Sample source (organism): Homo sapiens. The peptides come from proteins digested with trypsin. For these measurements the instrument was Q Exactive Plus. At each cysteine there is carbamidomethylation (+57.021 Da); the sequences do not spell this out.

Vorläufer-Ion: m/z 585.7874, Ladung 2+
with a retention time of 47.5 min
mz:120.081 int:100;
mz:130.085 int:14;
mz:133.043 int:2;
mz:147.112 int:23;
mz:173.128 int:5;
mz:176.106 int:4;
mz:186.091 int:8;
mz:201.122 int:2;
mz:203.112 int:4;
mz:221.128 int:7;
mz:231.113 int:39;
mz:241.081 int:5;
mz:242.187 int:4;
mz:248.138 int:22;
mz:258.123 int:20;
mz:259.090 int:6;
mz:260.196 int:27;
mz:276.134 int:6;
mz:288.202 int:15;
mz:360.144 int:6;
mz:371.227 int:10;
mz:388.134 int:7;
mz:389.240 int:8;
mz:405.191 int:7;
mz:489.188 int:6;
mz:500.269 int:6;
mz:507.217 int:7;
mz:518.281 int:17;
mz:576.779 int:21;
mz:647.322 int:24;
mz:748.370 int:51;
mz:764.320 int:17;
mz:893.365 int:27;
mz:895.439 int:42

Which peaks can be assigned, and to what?
147.112	y(1) +K
260.196	y(2) +L
389.240	y(3) +E
518.281	y(4) +E
647.322	y(5) +E
748.370	y(6) +T
895.439	y(7) +F
276.134	b(2) +QF
130.085	y(1)-NH3
242.187	y(2)-H2O
371.227	y(3)-H2O
500.269	y(4)-H2O
258.123	b(2)-H2O
405.191	b(3)-H2O
507.217	b(4)-NH3
764.320	b(6)-H2O
893.365	b(7)-H2O
248.138	a(2)
576.779	prec-H2O(2+)
241.081	internal EE-H2O
259.090	internal EE
388.134	internal EEE
120.081	imm F

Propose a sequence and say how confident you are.
QFFTEEELK
Confidence: secure

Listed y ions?
y1, y2, y3, y4, y5, y6 and y7.

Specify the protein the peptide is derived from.
Nucleobindin-2 (NUCB2, P80303), residues 340 to 348.

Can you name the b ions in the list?
b2.

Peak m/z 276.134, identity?
The peak at m/z 276.134 is assigned to b(2), which represents the first 2 residues (QF), charge 1+.